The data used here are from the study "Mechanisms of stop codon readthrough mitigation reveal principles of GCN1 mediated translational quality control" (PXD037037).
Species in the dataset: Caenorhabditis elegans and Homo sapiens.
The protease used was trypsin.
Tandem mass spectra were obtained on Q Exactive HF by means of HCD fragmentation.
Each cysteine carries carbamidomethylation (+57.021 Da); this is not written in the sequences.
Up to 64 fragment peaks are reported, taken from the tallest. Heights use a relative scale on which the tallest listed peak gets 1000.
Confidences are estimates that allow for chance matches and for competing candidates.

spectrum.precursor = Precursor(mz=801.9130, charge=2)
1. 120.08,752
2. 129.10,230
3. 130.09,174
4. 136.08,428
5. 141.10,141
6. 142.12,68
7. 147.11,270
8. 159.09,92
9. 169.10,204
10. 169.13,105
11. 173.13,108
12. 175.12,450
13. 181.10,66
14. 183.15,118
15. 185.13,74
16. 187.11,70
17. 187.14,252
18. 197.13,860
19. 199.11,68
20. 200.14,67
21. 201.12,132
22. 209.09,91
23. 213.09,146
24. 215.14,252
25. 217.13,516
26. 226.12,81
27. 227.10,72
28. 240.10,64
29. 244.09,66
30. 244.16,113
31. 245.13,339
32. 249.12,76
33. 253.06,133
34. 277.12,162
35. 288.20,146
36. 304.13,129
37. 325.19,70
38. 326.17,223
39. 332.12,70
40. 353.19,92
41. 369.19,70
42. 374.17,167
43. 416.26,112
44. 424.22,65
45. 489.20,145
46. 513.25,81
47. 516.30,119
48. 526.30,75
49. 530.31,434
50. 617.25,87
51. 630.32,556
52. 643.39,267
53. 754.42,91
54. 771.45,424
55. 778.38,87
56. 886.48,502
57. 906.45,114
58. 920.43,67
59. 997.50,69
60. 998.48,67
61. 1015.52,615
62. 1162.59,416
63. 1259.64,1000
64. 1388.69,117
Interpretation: LTEPFEDQINQLR [0.99]
Elemental formula: C70H111N19O24; Calculated mass: 1601.8049 Da; Precursor mass error: +4.1 ppm; Share of listed intensity explained: 69%; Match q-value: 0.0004; Precursor neutral mass: 1601.811 Da
Marked peaks:
- F immonium, 120.08
- y1, 175.12
- a2, 187.14
- b2-H2O, 197.13
- int(EP-CO), 199.11
- int(EP-H2O), 209.09
- b2, 215.14
- int(PF-CO), 217.13
- int(EP), 227.10
- int(DQ), 244.09
- int(PF), 245.13
- int(FE-CO), 249.12
- int(FE), 277.12
- y2, 288.20
- b3-H2O, 326.17
- int(EPF), 374.17
- y3, 416.26
- int(PFED), 489.20
- y4, 530.31
- y10++, 630.32
- y5, 643.39
- y6-NH3, 754.42
- y6, 771.45
- y7, 886.48
- y8-H2O, 997.50
- y8, 1015.52
- y9, 1162.59
- y10, 1259.64
- y11, 1388.69